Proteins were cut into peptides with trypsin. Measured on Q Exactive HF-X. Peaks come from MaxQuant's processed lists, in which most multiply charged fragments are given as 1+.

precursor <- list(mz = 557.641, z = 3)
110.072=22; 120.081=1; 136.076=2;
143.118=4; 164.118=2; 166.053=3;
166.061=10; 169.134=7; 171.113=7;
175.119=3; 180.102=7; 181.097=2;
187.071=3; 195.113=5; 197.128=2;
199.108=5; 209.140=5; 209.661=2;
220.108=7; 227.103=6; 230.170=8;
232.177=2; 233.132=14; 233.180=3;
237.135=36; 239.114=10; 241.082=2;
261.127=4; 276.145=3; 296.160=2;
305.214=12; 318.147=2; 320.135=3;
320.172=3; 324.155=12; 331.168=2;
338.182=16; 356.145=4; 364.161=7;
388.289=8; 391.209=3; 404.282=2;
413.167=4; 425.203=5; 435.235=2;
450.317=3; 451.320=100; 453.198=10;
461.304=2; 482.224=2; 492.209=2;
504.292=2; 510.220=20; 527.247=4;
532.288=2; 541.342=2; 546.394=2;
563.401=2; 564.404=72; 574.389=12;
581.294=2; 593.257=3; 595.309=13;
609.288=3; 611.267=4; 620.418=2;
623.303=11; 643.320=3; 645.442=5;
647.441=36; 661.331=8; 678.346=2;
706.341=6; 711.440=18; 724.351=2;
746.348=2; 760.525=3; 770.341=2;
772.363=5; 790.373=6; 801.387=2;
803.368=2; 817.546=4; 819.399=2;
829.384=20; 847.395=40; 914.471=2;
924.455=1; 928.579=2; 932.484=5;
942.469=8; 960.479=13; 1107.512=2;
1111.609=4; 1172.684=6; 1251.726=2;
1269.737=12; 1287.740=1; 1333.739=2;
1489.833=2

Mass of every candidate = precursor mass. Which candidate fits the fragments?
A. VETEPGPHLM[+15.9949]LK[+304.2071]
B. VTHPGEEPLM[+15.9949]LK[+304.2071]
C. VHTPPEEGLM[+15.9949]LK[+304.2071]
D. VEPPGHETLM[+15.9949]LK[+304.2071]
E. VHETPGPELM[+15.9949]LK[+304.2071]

C fits best. Matched b and y fragment ions: 6 for A, 9 for B, 14 for C, 7 for D and 7 for E.

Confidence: near certain
Explained peaks: 110.072 is H immonium, 143.118 is int. GL-CO, 171.113 is int. GL, 181.097 is int. TP-H2O, 187.071 is int. EG, 195.113 is int. PP, 199.108 is int. TP, 209.140 is a2, 227.103 is int. PE, 233.132 is int. LM[+15.9949]-CO, 237.135 is b2, 239.114 is int. HT, 261.127 is int. LM[+15.9949], 296.160 is int. TPP, 305.214 is cleaved tag, 318.147 is int. GLM[+15.9949], 320.172 is b3-H2O, 324.155 is int. PPE, 331.168 is b6++, 338.182 is b3, 356.145 is int. PEE, 413.167 is int. PEEG, 425.203 is int. TPPE, 435.235 is b4, 451.320 is y1, 453.198 is int. PPEE, 504.292 is a5, 510.220 is int. PPEEG, 532.288 is b5, 546.394 is y2-H2O, 564.404 is y2, 623.303 is int. PPEEGL, 643.320 is b6-H2O, 647.441 is y3-CH4SO, 661.331 is b6, 711.440 is y3, 760.525 is y4-CH4SO, 772.363 is b7-H2O, 790.373 is b7, 817.546 is y5-CH4SO, 819.399 is a8, 829.384 is b8-H2O, 847.395 is b8, 932.484 is a9, 942.469 is b9-H2O, 960.479 is b9, 1107.512 is b10, 1172.684 is y8-CH4SO, 1269.737 is y9-CH4SO, 1333.739 is y9